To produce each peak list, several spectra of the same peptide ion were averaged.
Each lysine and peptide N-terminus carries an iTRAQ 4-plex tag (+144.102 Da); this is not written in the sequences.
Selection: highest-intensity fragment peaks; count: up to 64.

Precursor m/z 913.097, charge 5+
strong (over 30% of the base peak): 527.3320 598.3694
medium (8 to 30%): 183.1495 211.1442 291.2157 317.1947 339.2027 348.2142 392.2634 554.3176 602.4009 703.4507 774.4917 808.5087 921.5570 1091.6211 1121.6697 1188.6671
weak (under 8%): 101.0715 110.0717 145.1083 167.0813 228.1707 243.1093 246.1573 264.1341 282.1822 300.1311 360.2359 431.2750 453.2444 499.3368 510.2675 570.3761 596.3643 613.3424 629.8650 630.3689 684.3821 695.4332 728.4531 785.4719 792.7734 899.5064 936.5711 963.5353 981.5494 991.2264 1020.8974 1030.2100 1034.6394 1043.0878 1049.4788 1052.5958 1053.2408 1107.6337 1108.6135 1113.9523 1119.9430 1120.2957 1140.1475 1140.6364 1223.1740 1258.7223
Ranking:
* TAPLAPLQNGPSLASKPSS(+79.97)PPPPQQFVVQHSLFATPITK: more likely than not
* TAPLAPLQNGPS(+79.97)LASKPSSPPPPQQFVVQHSLFATPITK: less likely
* TAPLAPLQNGPSLAS(+79.97)KPSSPPPPQQFVVQHSLFATPITK: less likely
* TAPLAPLQNGPSLASKPS(+79.97)SPPPPQQFVVQHSLFATPITK: less likely
From protein: Myocardin-related transcription factor B (Mrtfb, P59759) | Protein positions: 821-859 | Protein's organism: Mus musculus
Peak assignments under the best match: 291.2157 [y1 +K], 392.2634 [y2 +T], 602.4009 [y4 +PI], 703.4507 [y5 +T], 774.4917 [y6 +A], 921.5570 [y7 +F], 1034.6394 [y8 +L], 1121.6697 [y9 +S], 1258.7223 [y10 +H], 629.8650 [y10^2+], 1043.0878 [y17^2+], 1091.6211 [y18^2+ +P], 1140.1475 [y19^2+ +P], 1188.6671 [y20^2+ +P], 792.7734 [y20^3+], 1053.2408 [y26^3+], 1119.9430 [y28^3+ +SL], 246.1573 [b1 +T], 317.1947 [b2 +A], 527.3320 [b4 +PL], 598.3694 [b5 +A], 808.5087 [b7 +PL], 936.5711 [b8 +Q], 1107.6337 [b10 +NG], 1223.1740 [y21-H3PO4^2+], 499.3368 [a4], 570.3761 [a5], 183.1495 [PL-CO internal], 211.1442 [PL internal], 243.1093 [QN internal], 282.1822 [APL internal], 300.1311 [QNG internal], 339.2027 [PLQ internal], 360.2359 [SK internal], 431.2750 [ASK internal], 453.2444 [PLQN internal], 510.2675 [PLQNG internal], 728.4531 [PSLASK internal], 101.0715 [immonium Q], 110.0717 [immonium H], 145.1083 [whole tag], 630.3689 [y10^2+ isotope], 1120.2957 [y28^3+ isotope], 1140.6364 [y19^2+ isotope]

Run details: Material from Mus musculus was analysed. Ions fragmented via HCD.